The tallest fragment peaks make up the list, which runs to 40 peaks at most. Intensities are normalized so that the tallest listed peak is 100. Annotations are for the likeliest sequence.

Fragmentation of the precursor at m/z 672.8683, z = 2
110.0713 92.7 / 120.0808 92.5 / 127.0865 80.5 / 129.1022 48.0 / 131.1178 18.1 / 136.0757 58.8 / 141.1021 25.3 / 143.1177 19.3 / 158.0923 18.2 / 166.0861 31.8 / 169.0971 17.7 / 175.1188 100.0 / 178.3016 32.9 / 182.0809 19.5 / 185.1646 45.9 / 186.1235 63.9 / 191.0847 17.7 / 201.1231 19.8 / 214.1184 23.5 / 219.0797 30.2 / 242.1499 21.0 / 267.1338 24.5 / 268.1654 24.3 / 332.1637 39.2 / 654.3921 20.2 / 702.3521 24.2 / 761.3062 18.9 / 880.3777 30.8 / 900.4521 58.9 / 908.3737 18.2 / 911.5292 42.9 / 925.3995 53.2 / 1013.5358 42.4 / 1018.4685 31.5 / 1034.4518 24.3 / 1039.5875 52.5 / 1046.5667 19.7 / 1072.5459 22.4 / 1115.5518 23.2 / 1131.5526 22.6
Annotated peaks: y1-NH3 at 158.09, y1 at 175.12, b2 at 242.15, y6-CH4SO at 654.39, y9-CH4SO at 911.53, y10-CH4SO at 1039.59
Suggested sequence: LQQGSLVM[Oxidation]SPLR
Posterior probability: 45%
Measured neutral mass: 1343.722 Da

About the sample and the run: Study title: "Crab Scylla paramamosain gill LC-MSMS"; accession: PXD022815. The specimen is from Scylla paramamosain. The proteins underwent trypsin digestion. For these measurements the instrument was Orbitrap Fusion Lumos and fragmentation was done by HCD.